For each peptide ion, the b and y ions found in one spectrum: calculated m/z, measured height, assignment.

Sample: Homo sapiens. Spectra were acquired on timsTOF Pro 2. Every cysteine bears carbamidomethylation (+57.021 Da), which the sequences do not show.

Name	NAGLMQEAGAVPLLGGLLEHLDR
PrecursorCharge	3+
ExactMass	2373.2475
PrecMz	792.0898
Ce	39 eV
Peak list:
356.193, 73% b4
403.230, 67% y3
487.233, 47% b5
505.275, 25% y9++
540.289, 38% y4
561.817, 80% y10++
615.292, 76% b6
618.359, 30% y11++
666.885, 100% y12++
669.331, 28% y5
744.334, 71% b7
780.449, 77% y15++
782.416, 35% y6
943.430, 26% b10
952.521, 31% y8
986.520, 66% b20++
1009.543, 96% y9
1010.038, 50% y19++
1042.499, 59% b11
1122.627, 44% y10
1130.609, 24% y22++
1332.763, 37% y12
1431.832, 20% y13
$$$$

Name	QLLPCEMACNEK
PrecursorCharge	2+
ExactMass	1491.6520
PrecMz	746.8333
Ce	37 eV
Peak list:
242.150, 62% b2
355.234, 45% b3
550.229, 54% y4
621.266, 48% y5
752.307, 13% y6
881.349, 5% y7
1041.380, 43% y8
1138.433, 100% y9
1251.517, 28% y10
$$$$

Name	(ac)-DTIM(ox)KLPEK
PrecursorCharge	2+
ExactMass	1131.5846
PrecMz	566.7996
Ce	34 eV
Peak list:
614.387, 94% y5
760.391, 62% b6
761.423, 100% y6
857.444, 84% b7
874.507, 27% y7
986.486, 56% b8
$$$$

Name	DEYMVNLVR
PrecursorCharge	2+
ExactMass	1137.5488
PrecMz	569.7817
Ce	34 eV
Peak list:
245.077, 53% b2
387.271, 18% y3
408.140, 71% b3
501.314, 30% y4
539.181, 30% b4
600.383, 100% y5
731.423, 62% y6
865.376, 7% b7
894.487, 65% y7
$$$$

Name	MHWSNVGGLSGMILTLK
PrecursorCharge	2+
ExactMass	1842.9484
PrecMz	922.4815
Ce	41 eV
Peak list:
269.107, 62% b2
361.245, 64% y3
455.186, 38% b3
542.218, 100% b4
587.413, 51% y5
656.261, 87% b5
755.329, 61% b6
812.351, 19% b7
982.456, 39% b9
1089.634, 67% y11
1188.702, 29% y12
1302.745, 24% y13
$$$$

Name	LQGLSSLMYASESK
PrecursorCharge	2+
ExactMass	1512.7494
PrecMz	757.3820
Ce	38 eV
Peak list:
234.145, 87% y2
242.150, 53% b2
299.171, 62% b3
412.255, 46% b4
450.219, 49% y4
521.257, 44% y5
586.320, 45% b6
684.320, 68% y6
815.360, 42% y7
830.444, 27% b8
928.444, 46% y8
1015.477, 48% y9
1102.509, 45% y10
1215.593, 33% y11
1272.614, 100% y12
1367.651, 80% b13
$$$$

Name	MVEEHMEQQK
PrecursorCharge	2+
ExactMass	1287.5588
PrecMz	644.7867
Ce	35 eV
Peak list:
231.116, 41% b2
489.201, 100% b4
663.313, 53% y5
800.372, 54% y6
886.343, 41% b7
929.415, 48% y7
1058.457, 10% y8
1157.526, 13% y9
$$$$

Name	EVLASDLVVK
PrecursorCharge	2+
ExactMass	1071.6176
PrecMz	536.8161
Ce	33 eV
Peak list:
229.118, 41% b2
246.181, 34% y2
345.250, 100% y3
458.334, 10% y4
500.271, 33% b5
573.361, 39% y5
660.393, 47% y6
731.430, 68% y7
844.514, 10% y8
943.582, 11% y9
$$$$

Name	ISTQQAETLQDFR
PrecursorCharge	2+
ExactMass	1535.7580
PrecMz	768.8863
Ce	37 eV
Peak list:
437.214, 77% y3
558.288, 100% b5
779.405, 63% y6
908.447, 73% y7
979.484, 40% y8
1107.543, 55% y9
1235.601, 22% y10
$$$$

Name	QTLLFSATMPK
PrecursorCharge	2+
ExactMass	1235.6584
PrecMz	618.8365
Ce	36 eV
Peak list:
230.114, 64% b2
343.198, 74% b3
375.206, 19% y3
547.291, 54% y5
634.323, 58% y6
781.391, 65% y7
894.475, 51% y8
1007.559, 100% y9
1108.607, 61% y10
$$$$

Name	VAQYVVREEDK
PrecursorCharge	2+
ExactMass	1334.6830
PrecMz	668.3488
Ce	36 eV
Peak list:
299.171, 65% b3
462.235, 68% b4
520.225, 82% y4
561.303, 62% b5
676.326, 73% y5
775.394, 15% y6
874.463, 100% y7
945.515, 62% b8
1037.526, 100% y8
1074.558, 56% b9
1165.585, 14% y9
$$$$

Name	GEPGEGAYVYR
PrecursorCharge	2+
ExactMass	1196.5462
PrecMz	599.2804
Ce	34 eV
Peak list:
341.146, 98% b4
437.251, 57% y3
600.314, 100% y4
671.351, 49% y5
914.437, 65% y8
1011.489, 43% y9
$$$$

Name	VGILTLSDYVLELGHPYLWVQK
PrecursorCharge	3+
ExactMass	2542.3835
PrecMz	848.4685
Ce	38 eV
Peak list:
270.181, 96% b3
275.171, 79% y2
374.240, 57% y3
383.265, 66% b4
484.313, 83% b5
560.319, 29% y4
597.397, 51% b6
799.456, 97% b8
930.488, 76% y15++
933.519, 40% y7
974.004, 79% y16++
1030.546, 51% y17++
1070.578, 41% y8
1081.070, 94% y18++
1127.600, 49% y9
1137.612, 100% y19++
1222.665, 53% y21++
1240.684, 35% y10
$$$$